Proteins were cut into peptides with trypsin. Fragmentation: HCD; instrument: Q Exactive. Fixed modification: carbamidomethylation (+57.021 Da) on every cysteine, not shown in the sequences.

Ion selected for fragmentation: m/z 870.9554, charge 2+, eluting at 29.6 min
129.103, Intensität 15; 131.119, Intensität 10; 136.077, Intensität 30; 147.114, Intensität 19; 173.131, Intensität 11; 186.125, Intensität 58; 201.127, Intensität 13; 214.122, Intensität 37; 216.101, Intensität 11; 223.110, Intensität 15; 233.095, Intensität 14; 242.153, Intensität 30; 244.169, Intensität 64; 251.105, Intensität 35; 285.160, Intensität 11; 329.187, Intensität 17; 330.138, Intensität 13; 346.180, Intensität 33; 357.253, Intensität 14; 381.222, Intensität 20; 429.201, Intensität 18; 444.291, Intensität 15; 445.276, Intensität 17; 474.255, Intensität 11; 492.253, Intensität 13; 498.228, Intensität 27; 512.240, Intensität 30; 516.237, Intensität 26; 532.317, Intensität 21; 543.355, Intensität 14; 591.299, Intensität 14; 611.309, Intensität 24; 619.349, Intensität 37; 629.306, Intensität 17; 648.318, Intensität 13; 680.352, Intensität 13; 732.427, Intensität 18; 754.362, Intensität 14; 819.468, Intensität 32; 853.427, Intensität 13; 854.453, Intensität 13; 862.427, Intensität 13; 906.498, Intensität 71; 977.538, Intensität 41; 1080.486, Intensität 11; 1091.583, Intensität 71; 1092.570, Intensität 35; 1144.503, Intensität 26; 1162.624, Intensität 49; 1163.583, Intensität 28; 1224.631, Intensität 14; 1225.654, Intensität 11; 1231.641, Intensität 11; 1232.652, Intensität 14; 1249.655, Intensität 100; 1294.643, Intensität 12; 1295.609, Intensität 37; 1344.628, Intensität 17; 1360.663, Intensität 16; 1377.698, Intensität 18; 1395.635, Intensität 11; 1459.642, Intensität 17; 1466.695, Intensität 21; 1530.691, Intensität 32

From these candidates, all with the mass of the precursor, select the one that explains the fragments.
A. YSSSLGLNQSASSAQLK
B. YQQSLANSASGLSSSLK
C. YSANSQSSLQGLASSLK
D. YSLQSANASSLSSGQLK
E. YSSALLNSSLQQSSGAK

D = YSLQSANASSLSSGQLK. b and y ions matched in the spectrum: 2 for A, 1 for B, 2 for C, 14 for D and 3 for E.

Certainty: 0.99
Assigned peaks: 147.114 y1 | 445.276 y4 | 532.317 y5 | 619.349 y6 | 732.427 y7 | 819.468 y8 | 906.498 y9 | 977.538 y10 | 1091.583 y11 | 1162.624 y12 | 1249.655 y13 | 1377.698 y14 | 251.105 b2 | 492.253 b4 | 129.103 y1-H2O | 1231.641 y13-H2O | 1360.663 y14-NH3 | 680.352 y14-H2O++ | 233.095 b2-H2O | 346.180 b3-H2O | 223.110 a2 | 862.427 p-NH3++ | 173.131 int(SL-CO) | 201.127 int(SL) | 216.101 int(QS) | 242.153 int(LQ) | 329.187 int(SLQ) | 136.077 Imm-Y | 1232.652 y13-H2O M+1